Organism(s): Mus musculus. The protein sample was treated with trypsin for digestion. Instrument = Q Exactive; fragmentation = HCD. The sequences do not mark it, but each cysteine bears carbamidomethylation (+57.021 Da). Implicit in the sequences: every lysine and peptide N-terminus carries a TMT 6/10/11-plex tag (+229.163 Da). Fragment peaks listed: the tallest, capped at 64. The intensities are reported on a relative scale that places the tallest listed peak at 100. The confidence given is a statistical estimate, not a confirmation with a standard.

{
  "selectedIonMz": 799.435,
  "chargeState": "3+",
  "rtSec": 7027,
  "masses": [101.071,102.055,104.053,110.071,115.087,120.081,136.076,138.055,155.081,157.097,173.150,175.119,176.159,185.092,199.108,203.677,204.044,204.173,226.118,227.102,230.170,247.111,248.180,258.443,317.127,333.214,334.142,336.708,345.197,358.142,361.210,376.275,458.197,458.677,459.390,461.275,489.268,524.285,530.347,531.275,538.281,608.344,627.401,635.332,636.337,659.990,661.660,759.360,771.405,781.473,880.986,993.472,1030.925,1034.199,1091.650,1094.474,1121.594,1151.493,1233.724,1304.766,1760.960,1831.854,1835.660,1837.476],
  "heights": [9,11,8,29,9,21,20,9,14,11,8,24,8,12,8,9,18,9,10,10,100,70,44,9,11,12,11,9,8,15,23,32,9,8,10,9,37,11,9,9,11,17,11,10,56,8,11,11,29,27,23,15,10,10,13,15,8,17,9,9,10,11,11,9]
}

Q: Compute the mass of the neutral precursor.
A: 2395.283 Da, found by subtracting 1.00728 from the m/z and multiplying the difference by 3.

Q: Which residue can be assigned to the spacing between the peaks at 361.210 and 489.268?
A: Gap 128.058: glutamine (Q), residue mass 128.059.

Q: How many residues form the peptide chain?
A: 19 amino acid residues.

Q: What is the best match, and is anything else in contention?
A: MQFPMEVAAAPGRPGPPGK 99%

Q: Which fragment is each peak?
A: immonium Q 101.071, immonium E 102.055, immonium M 104.053, immonium F 120.081, internal APG 226.118, tag ion 230.170, a_1 333.214, internal PME 358.142, b_1 361.210, y_1 376.275, a_2 461.275, b_2 489.268, y_3 530.347, a_3 608.344, y_4 627.401, b_3 636.337, y_6 781.473, y_16(2+) 880.986, b_6 993.472, y_9 1091.650, y_11 1233.724, y_12 1304.766, y_16 1760.960